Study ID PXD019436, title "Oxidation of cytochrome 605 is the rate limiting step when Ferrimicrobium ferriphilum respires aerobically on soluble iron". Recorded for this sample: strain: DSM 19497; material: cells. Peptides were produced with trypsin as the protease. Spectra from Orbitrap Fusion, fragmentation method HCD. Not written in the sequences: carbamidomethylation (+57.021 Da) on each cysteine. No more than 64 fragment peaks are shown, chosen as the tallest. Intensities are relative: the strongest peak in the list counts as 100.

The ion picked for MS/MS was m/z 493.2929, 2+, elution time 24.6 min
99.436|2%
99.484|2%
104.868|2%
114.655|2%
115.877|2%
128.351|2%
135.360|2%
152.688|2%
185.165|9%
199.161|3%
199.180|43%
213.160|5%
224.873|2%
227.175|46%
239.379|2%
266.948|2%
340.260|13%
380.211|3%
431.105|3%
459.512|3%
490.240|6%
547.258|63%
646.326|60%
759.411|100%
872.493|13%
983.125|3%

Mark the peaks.
mz,ion
759.411,y(7)
547.258,y(5)
646.326,y(6)
227.175,b(2)
199.180,a(2)
872.493,y(8)
340.260,b(3)
185.165,LV-28 internal
490.240,y(4)
213.160,LV internal
380.211,y(7)^2+

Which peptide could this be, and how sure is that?
ILLVGNNSR
Chance of being right: 99%

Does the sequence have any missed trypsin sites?
Missed sites: 0.

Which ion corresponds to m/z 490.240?
The identity of the m/z 490.240 peak is y(4): the last 4 residues (NNSR), charge 1+.

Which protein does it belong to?
Putative transcriptional regulator YvhJ (yvhJ, A0A0D8FXJ1), residues 70 to 78.

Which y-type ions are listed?
y4, y5, y6, y7 and y8.